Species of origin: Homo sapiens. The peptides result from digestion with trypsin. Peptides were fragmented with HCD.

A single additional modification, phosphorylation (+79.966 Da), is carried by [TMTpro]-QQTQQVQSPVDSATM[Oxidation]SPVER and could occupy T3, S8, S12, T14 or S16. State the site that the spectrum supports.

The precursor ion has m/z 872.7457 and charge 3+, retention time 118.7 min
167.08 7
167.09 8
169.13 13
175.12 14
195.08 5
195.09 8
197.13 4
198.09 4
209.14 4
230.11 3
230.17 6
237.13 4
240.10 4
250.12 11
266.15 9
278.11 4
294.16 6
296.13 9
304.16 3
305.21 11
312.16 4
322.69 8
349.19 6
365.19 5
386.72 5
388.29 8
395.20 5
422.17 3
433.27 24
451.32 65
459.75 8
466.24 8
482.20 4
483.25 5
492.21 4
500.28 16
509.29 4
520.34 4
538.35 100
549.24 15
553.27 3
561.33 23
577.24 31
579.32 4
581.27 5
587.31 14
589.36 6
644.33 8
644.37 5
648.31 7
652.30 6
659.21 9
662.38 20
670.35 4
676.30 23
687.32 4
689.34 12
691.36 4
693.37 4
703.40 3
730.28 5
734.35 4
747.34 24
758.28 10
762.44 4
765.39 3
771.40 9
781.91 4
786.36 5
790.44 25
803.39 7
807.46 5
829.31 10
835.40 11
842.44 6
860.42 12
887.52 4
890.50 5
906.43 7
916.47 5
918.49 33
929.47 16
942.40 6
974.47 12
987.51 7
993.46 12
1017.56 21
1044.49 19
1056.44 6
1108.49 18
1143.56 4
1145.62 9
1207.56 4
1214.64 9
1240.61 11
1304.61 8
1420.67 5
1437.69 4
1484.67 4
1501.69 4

Answer: S8 ([TMTpro]-QQTQQVQS[Phospho]PVDSATM[Oxidation]SPVER). Compatible with y9 at 993.46, y10 at 1108.49 and y12 at 1304.61: S8. Not compatible: S12. Agreement with b4 at 790.44, b5 at 918.49 and b6 at 1017.56 is found for S8 but not for T3. Placement on S8 fits y7 at 835.40, y9 at 993.46 and y10 at 1108.49; placement on T14 does not.

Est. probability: 99%
Fragment assignments: y1 175.12, y2 304.16, tag ion 305.21, int. PVD 312.16, b1 433.27, y4-NH3 483.25, y4 500.28, b2 561.33, y5 587.31, b3-H2O 644.37, b3 662.38, y6-CH4SO 670.35, y13-H3PO4++ 687.32, y6 734.35, a4 762.44, y7-CH4SO 771.40, b4 790.44, y7 835.40, y8-CH4SO 842.44, a5 890.50, y8 906.43, b5 918.49, y9-CH4SO 929.47, y9 993.46, b6 1017.56, y10-CH4SO 1044.49, y10 1108.49, y11-CH4SO 1143.56, b7 1145.62, y11 1207.56, b8-H3PO4 1214.64, y12-CH4SO 1240.61, y12 1304.61, y14-H3PO4 1501.69